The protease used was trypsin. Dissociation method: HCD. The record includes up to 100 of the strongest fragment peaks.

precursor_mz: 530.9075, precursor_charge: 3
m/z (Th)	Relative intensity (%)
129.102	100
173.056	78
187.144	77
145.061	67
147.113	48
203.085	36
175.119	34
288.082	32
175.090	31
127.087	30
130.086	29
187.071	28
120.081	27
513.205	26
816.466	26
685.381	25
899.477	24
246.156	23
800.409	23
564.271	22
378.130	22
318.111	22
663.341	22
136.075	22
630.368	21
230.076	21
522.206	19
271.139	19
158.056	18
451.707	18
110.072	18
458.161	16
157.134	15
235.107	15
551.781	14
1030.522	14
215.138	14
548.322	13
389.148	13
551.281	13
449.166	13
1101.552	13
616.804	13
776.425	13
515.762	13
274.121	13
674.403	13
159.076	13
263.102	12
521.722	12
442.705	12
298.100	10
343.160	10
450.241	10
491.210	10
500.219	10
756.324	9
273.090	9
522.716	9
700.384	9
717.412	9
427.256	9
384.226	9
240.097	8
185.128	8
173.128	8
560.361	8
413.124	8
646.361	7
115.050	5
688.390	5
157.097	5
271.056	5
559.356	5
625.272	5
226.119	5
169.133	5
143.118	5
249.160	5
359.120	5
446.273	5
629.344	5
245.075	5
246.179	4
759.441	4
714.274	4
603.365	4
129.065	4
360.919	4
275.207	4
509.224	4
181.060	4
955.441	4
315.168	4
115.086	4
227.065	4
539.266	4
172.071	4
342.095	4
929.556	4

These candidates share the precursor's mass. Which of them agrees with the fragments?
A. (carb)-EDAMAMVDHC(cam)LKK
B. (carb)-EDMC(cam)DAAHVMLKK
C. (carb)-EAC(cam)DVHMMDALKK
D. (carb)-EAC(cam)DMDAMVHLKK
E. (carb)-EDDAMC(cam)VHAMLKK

Candidate A: (carb)-EDAMAMVDHC(cam)LKK. Counting the matched b and y ions gives 15 for A, 4 for B, 3 for C, 3 for D and 4 for E.

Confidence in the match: high, 99%
Fragment annotation: {"110.072": "imm H", "129.102": "y1-18", "130.086": "y1-17", "145.061": "a1", "147.113": "y1", "173.056": "b1", "274.121": "int. AMA", "275.207": "y2", "288.082": "b2", "318.111": "int. DAM", "359.120": "b3", "389.148": "int. DAMA", "413.124": "int. DHC(cam)", "450.241": "y7^2", "515.762": "y8^2", "548.322": "y4", "551.281": "y9^2", "551.781": "y9^2 13C", "616.804": "y10^2", "685.381": "y5", "800.409": "y6", "899.477": "y7", "1030.522": "y8", "1101.552": "y9"}